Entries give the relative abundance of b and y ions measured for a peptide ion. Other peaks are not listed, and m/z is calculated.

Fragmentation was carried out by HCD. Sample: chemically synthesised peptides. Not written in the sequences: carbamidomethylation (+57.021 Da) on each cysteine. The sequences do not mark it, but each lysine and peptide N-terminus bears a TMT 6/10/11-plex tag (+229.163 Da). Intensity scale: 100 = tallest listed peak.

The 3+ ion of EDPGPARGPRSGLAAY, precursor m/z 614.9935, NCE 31
182.0812 4 y(1)
253.1183 2 y(2)
359.2128 2 b(1)
474.2397 100 b(2)
476.7561 1 b(7)(2+)
685.3704 53 y(14)(2+)

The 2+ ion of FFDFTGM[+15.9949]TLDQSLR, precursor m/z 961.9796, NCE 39
175.1190 46 y(1)
288.2030 7 y(2)
375.2350 8 y(3)
377.2386 52 b(1)
503.2936 100 y(4)
524.3070 17 b(2)
618.3206 5 y(5)
639.3340 72 b(3)
731.4046 19 y(6)
786.4024 14 b(4)
832.4523 7 y(7)
887.4501 10 b(5)
944.4716 10 b(6)

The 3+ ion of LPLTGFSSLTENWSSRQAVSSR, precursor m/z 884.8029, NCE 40
175.1190 39 y(1)
262.1510 7 y(2)
343.2543 100 b(1)
349.1830 15 y(3)
440.3070 7 b(2)
445.7438 2 y(8)(2+)
448.2514 7 y(4)
519.2885 14 y(5)
553.3911 14 b(3)
582.2994 4 y(10)(2+)
639.3209 23 y(11)(2+)
647.3471 16 y(6)
654.4388 12 b(4)
711.4603 26 b(5)
754.3660 3 y(13)(2+)
803.4482 4 y(7)
854.4241 6 y(15)(2+)
858.5287 9 b(6)
897.9401 9 y(16)(2+)
945.5607 6 b(7)
971.4743 4 y(17)(2+)
999.9850 13 y(18)(2+)
1032.5928 10 b(8)
1050.5089 19 y(19)(2+)
1107.0509 10 y(20)(2+)
1155.5773 90 y(21)(2+)
1239.6449 8 b(21)(2+)
1277.6345 5 y(11)

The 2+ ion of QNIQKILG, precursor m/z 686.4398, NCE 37
330.2363 22 y(4)(2+)
358.2288 48 b(1)
472.2717 36 b(2)
535.8398 100 b(5)(2+)
585.3558 28 b(3)
592.3818 84 b(6)(2+)
648.9238 49 b(7)(2+)
659.4653 20 y(4)
713.4144 28 b(4)
787.5239 21 y(5)
900.6080 10 y(6)
1014.6509 17 y(7)

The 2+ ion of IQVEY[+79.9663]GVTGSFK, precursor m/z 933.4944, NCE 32
343.2543 100 b(1)
376.2757 68 y(1)
471.3128 95 b(2)
523.3442 28 y(2)
570.3813 44 b(3)
610.3762 17 y(3)
667.3976 40 y(4)
699.4238 39 b(4)
768.4453 45 y(5)
867.5137 8 y(6)
942.4535 16 b(5)
999.4750 9 b(6)
1098.5433 17 b(7)
1167.5648 14 y(8)
1199.5911 6 b(8)
1256.6125 2 b(9)
1296.6074 7 y(9)
1343.6445 2 b(10)
1395.6759 13 y(10)
1490.7130 4 b(11)

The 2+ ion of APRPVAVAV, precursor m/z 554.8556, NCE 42
118.0863 26 y(1)
189.1234 50 y(2)
288.1918 2 y(3)
301.2073 60 b(1)
326.2106 5 b(4)(2+)
375.7448 18 b(5)(2+)
398.2601 5 b(2)
411.2634 53 b(6)(2+)
460.7976 38 b(7)(2+)
496.3161 19 b(8)(2+)
554.3612 12 b(3)
555.3501 100 y(6)
750.4824 3 b(5)
808.5040 20 y(8)
821.5195 10 b(6)
920.5879 4 b(7)
991.6250 2 b(8)

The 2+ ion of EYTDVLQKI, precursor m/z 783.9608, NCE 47
359.2128 57 b(1)
489.3598 14 y(2)
522.2761 18 b(2)
617.4184 13 y(3)
623.3238 9 b(3)
730.5024 5 y(4)
738.3508 100 b(4)
829.5709 3 y(5)
837.4192 17 b(5)
950.5032 6 b(6)
1078.5618 2 b(7)

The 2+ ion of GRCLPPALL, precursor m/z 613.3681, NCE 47
132.1019 9 y(1)
245.1860 12 y(2)
287.1917 10 b(1)
358.7074 26 b(4)(2+)
407.2338 100 b(5)(2+)
413.2758 8 y(4)
443.2928 29 b(2)
455.7602 66 b(6)(2+)
491.2787 11 b(7)(2+)
510.3286 24 y(5)
603.3234 9 b(3)
716.4075 9 b(4)
813.4603 1 b(5)
910.5130 6 b(6)
981.5501 4 b(7)

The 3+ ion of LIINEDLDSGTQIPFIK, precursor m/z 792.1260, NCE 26
367.2441 21 y(4)(2+)
376.2757 11 y(1)
456.3383 3 b(2)
489.3598 3 y(2)
569.4224 5 b(3)
733.4810 100 y(4)
846.5651 10 y(5)
927.5349 4 b(6)
1040.6189 9 b(7)
1155.6459 8 b(8)
1242.6779 4 b(9)
1641.8896 5 b(13)